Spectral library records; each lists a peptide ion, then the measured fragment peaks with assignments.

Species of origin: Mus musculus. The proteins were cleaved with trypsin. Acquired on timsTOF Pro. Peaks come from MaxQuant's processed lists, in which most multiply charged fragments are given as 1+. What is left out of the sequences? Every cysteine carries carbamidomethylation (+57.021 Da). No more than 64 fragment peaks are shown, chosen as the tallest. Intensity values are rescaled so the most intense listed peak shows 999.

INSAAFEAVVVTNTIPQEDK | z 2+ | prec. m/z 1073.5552
616.291;999 <y5>
1144.584;243 <y10>
1045.513;243 <y9>
903.456;212 <b9>
1243.651;162 <y11>
804.386;120 <b8>
1002.525;110 <b10>
787.361;87 <b8-NH3>
733.350;85 <b7>
729.376;83 <y6>
604.307;76 <b6>
886.434;73 <b9-NH3>
944.465;70 <y8>
1342.716;70 <y12>
830.420;66 <y7>
790.370;65
587.284;61 <b6-NH3>
1413.754;59 <y13>
1101.594;58 <b11>
1075.526;57
691.303;57
620.265;56
2151.011;54
344.153;52 <internal-NSAA>
889.440;50
2128.092;48
491.224;44
598.273;40 <y5-H2O>
716.328;37 <b7-NH3>
457.238;37 <b5>
985.500;34 <b10-NH3>
519.238;33 <y4>
1542.802;32 <y14>
756.385;30
315.162;26 <b3>
2843.402;25
439.228;24 <b5-H2O>
586.298;23 <b6-H2O>
577.260;23
988.510;22
674.277;22
576.310;21 <a6>
603.242;20
715.341;19 <b7-H2O>
740.386;19
474.195;18
228.131;18 <b2>
368.190;18 <b4-H2O>
419.192;17 <internal-AAFE>
1226.629;17 <y11-NH3>
775.401;16
488.199;16
1647.821;16
676.331;16
774.352;16
1066.044;15
345.210;15
885.453;15 <b9-H2O>
429.242;15 <a5>
391.180;15 <y3>
447.219;15
506.222;15
1512.800;15 <b15-H2O>
1129.580;14
ID confidence: confident, 99%

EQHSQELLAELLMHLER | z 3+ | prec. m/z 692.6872
798.427;999 <y6>
2057.042;751
554.304;733 <y4>
1818.942;536 <y15>
853.394;507
685.338;454 <y5>
911.512;436 <y7>
739.303;422 <b6>
852.386;332 <b7>
915.514;305
483.239;304 <b8(2+)>
1165.555;277 <b10>
1111.595;254 <y9>
643.015;234
1036.506;221 <b9>
841.452;215 <y14(2+)>
345.137;172
618.337;153
443.199;145
601.656;145
456.761;143
922.486;138
1041.552;136
687.703;135
966.489;135
1022.521;134
912.531;134
395.161;127 <b3>
446.271;126
1189.662;124
458.213;122
779.401;122
696.399;121
537.239;121
683.818;118
680.374;117
523.229;117
574.768;113 <b10-NH3(2+)>
583.787;113
708.369;112
643.987;112
701.426;109
544.231;108
824.373;107
483.190;107
909.459;105
418.185;104 <b7-NH3(2+)>
409.239;99
653.326;99
352.631;98
740.326;98
956.959;98
817.456;94
809.414;93
626.323;90
911.453;88
529.284;86
617.302;86
418.246;86
908.370;86
816.442;86
1224.679;85 <y10>
780.431;85
417.238;82
ID confidence: confident, 99%